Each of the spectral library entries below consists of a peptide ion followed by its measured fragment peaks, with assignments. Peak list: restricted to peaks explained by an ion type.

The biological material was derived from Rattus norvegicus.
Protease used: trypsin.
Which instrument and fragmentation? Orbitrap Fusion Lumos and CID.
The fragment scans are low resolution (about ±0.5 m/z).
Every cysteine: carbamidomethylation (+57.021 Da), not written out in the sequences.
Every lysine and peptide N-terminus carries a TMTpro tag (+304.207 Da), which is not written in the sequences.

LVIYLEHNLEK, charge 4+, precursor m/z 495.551
{315.71, 10} y5+++ or b3++
{418.40, 7} b1
{450.60, 60} y8+++
{451.34, 90} y1
{452.37, 20} y1 iso1
{453.96, 26} b5++
{472.82, 5} y5++
{488.48, 21} y9+++
{517.44, 59} b2
{528.36, 9} y6-H2O++
{537.56, 51} y6++
{580.42, 17} y2
{593.88, 46} y7++
{630.48, 55} b3
{631.45, 12} b3 iso1
{643.85, 26} b8++
{675.54, 100} y8++
{700.56, 61} b9++
{765.03, 4} b10++
{793.55, 17} b4
{794.52, 5} b4 iso1
Assignment confidence: 0.99

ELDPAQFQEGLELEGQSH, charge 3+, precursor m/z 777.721
{428.26, 56} y4
{429.28, 16} y4 iso1
{479.99, 17} b6++
{539.29, 15} y5-H2O
{547.34, 10} b2
{553.48, 22} b7++
{557.29, 46} y5
{558.30, 17} y5 iso1
{662.41, 71} b3
{663.44, 23} b3 iso1
{670.33, 49} y6
{671.37, 24} y6 iso1
{681.85, 38} b9++
{687.60, 23} y12++
{710.67, 77} b10++
{751.59, 12} y13++
{767.21, 50} b11++
{799.44, 43} y7
{800.41, 22} y7 iso1
{830.51, 26} b5
{831.74, 100} b12++
{888.31, 58} b13++
{912.50, 13} y8
{952.82, 61} b14++
{958.52, 67} b6
{959.53, 41} b6 iso1
{969.51, 41} y9
{970.54, 31} y9 iso1
{981.35, 12} b15++
{1045.28, 9} b16++
{1088.88, 22} b17++
{1098.58, 17} y10
{1105.64, 27} b7
{1106.66, 24} b7 iso1
{1233.74, 11} b8
{1234.69, 11} b8 iso1
Assignment confidence: 0.99